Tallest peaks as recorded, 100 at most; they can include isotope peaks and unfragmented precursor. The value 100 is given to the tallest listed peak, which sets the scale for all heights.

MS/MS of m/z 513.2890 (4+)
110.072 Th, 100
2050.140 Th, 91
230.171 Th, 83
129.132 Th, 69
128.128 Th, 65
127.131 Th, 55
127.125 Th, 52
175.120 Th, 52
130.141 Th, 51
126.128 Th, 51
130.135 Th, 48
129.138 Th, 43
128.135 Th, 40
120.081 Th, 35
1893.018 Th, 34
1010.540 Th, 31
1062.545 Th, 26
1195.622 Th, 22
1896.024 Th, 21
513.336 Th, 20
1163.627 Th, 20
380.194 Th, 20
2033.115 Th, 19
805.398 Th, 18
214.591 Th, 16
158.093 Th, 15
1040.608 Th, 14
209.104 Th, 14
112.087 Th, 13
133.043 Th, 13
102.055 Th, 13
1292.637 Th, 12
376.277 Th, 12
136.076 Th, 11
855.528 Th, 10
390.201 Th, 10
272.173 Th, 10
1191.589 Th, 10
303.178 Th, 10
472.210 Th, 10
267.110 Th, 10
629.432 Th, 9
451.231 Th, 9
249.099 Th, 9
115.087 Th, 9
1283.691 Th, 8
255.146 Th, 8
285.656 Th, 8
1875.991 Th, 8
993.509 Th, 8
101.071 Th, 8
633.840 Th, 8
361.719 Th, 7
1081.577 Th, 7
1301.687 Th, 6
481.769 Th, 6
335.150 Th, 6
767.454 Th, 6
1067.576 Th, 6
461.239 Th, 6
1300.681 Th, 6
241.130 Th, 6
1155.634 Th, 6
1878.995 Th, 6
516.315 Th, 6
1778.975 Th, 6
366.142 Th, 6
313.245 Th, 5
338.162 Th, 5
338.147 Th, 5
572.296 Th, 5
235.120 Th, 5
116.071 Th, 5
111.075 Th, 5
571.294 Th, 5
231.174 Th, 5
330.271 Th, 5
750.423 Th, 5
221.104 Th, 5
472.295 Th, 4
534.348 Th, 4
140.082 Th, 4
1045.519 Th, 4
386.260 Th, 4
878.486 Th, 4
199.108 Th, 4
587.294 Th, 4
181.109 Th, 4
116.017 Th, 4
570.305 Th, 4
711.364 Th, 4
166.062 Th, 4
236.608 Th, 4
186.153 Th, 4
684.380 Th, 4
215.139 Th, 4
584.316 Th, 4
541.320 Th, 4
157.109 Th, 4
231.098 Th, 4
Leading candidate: (tmt)-FRPHQDANPEK(tmt)PR
Certainty: 99%
Could also be: nothing close
PTMs: a TMT 6/10/11-plex tag on the N-terminus and a TMT 6/10/11-plex tag on K11 | Theoretical neutral mass: 2049.1274 Da | Error: -0.2 ppm | Bonds covered: 8 of 12 | Protein: Cell surface hyaluronidase CEMIP2 (CEMIP2, Q9UHN6) | Position in protein: 757-769 | Precursor neutral mass: 2049.127 Da | Order not fixed by the main ion series: F1-H4, P9-E10
Fragment assignments: 175.120 -> y1, 272.173 -> y2, 629.432 -> y3, 855.528 -> y5, 1040.608 -> y7, 1155.634 -> y8, 1283.691 -> y9, 767.454 -> b4, 1010.540 -> b6, 1081.577 -> b7, 1195.622 -> b8, 711.364 -> b10 2+, 1778.975 -> b11, 157.109 -> y1-H2O, 158.093 -> y1-NH3, 255.146 -> y2-NH3, 633.840 -> y9-NH3 2+, 516.315 -> b2-NH3, 750.423 -> b4-NH3, 878.486 -> b5-NH3, 993.509 -> b6-NH3, 2050.140 -> precursor, 101.071 -> imm. Q, 102.055 -> imm. E, 110.072 -> imm. H, 112.087 -> imm. R-NH3, 120.081 -> imm. F, 230.171 -> whole tag, 126.128 -> tag reporter, 127.125 -> tag reporter, 127.131 -> tag reporter, 128.128 -> tag reporter, 128.135 -> tag reporter, 129.132 -> tag reporter, 129.138 -> tag reporter, 130.135 -> tag reporter, 130.141 -> tag reporter, 111.075 -> imm. H iso1, 231.174 -> whole tag iso1

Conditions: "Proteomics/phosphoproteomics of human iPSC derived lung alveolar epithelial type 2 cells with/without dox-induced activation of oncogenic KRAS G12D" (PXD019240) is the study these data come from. Sample: Homo sapiens. The sample: strain: iPSC line with NKX2-1 GFP and SFTPC tdTomato reporters; material: iPSC-derived alveolar epithelial type 2 cells; genotype: doxycycline-inducible KRAS G12D in AAVS1; extract: whole proteome; tmt mix: doxycycline vs vehicle. Proteolysis: trypsin. Acquired on Q Exactive HF-X. Charge deconvolution was applied to those fragments whose charge was readable.